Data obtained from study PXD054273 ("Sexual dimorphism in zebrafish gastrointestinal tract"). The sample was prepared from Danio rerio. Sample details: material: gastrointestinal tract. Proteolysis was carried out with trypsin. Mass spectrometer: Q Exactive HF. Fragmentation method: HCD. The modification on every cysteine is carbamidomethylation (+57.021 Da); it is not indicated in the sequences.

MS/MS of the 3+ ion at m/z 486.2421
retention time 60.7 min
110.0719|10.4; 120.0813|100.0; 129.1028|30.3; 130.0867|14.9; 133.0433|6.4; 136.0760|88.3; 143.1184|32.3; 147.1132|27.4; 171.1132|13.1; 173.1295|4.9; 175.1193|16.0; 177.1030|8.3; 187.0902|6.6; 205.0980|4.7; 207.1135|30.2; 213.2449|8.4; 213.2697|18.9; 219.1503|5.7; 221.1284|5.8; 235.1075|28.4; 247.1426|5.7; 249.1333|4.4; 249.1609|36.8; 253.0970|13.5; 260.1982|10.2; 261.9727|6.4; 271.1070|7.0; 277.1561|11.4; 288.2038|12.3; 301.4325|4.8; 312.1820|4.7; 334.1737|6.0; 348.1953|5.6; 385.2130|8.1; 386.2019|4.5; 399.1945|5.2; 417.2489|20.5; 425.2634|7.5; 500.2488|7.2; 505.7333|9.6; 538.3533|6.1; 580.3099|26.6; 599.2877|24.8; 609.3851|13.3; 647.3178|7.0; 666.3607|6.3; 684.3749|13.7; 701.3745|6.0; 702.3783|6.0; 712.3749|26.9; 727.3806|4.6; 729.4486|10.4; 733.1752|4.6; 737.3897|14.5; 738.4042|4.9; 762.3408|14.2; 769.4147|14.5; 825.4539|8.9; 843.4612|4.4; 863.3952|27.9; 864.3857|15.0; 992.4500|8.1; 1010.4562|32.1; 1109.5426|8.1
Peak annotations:
y1+ 147.1132
y3+ 399.1945
y4+ 500.2488
y5+ 647.3178
y6+ 762.3408
y7+ 863.3952
y8+ 1010.4562
y8++ 505.7333
y9+ 1109.5426
b2+ 277.1561
b3+ 348.1953
y1-H2O+ 129.1028
y1-NH3+ 130.0867
y8-H2O+ 992.4500
a2+ 249.1609
internal AV-CO 143.1184
internal AV 171.1132
internal YA-CO 207.1135
internal YA 235.1075
Imm-H 110.0719
Imm-F 120.0813
Imm-Y 136.0760
Putative IDs:
* IYAVFTDFTHDK (confidence 99%)
Modified residues: none | Matched intensity: 57% | Protein's organism: Danio rerio | Residues whose order the peaks leave open: I1-Y2, H10-D11